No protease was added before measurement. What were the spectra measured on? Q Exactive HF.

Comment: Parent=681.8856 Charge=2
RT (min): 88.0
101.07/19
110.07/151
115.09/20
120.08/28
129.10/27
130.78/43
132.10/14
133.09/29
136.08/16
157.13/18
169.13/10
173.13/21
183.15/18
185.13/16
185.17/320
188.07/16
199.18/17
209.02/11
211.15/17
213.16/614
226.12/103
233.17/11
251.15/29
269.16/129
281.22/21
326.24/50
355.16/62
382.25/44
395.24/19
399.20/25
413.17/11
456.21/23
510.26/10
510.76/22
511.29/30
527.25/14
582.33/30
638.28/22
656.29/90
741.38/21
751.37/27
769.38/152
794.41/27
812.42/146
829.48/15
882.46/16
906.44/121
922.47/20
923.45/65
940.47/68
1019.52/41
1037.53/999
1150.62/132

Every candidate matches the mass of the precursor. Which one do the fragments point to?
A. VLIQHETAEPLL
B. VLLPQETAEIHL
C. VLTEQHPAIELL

VLLPQETAEIHL, option B. b and y ion matches: 5 for A, 11 for B and 3 for C.

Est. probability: 99%
Marked peaks: 132.10: y1 | 269.16: y2 | 382.25: y3 | 511.29: y4 | 582.33: y5 | 812.42: y7 | 940.47: y8 | 1037.53: y9 | 1150.62: y10 | 213.16: b2 | 326.24: b3 | 251.15: y2-H2O | 794.41: y7-H2O | 922.47: y8-H2O | 923.45: y8-NH3 | 1019.52: y9-H2O | 510.26: y9-H2O^2 | 510.76: y9-NH3^2 | 185.17: a2 | 183.15: int(LP-CO) | 211.15: int(LP) | 226.12: int(PQ) | 355.16: int(PQE) | 456.21: int(PQET) | 527.25: int(PQETA) | 656.29: int(PQETAE) | 101.07: imm. Q | 110.07: imm. H